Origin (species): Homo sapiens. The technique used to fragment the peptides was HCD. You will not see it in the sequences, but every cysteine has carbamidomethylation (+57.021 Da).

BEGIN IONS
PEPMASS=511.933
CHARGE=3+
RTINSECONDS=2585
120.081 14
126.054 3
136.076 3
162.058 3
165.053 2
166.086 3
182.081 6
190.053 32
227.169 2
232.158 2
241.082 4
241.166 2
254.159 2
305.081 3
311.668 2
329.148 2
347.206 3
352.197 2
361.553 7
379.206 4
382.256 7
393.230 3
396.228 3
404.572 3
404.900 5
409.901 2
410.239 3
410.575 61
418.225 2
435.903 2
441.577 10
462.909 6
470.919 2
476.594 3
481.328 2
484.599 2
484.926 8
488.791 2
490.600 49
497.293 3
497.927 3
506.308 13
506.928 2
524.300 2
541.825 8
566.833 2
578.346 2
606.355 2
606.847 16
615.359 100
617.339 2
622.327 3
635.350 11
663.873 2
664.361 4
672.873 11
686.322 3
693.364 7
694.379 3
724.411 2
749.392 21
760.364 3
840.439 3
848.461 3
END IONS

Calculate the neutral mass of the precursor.
The calculation (m/z − 1.00728) × 3 returns 1532.777 Da.

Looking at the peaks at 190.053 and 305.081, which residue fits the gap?
Spacing 115.028 -> aspartate (D), residue mass 115.027.

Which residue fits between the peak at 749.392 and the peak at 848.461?
For a gap of 99.069, the match is valine (V), with residue mass 99.068.

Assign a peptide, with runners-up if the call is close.
(ac)-M(ox)DPRKVNELRAF - very high, 99%

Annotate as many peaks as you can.
166.086 (y(1) +F), 506.308 (y(4) +LRA), 635.350 (y(5) +E), 749.392 (y(6) +N), 848.461 (y(7) +V), 566.833 (y(9)++ +RK), 615.359 (y(10)++ +P), 410.575 (y(10)+++), 672.873 (y(11)++ +D), 190.053 (b(1) +(ac)-M(ox)), 305.081 (b(2) +D), 686.322 (b(5) +PRK), 617.339 (y(5)-H2O), 606.355 (y(10)-H2O++), 606.847 (y(10)-NH3++), 663.873 (y(11)-H2O++), 664.361 (y(11)-NH3++), 241.082 (b(2)-CH4SO), 622.327 (b(5)-CH4SO), 162.058 (a(1)), 490.600 (prec-CH4SO+++), 254.159 (internal PR), 382.256 (internal PRK), 481.328 (internal PRKV), 724.411 (internal PRKVNE), 120.081 (imm F)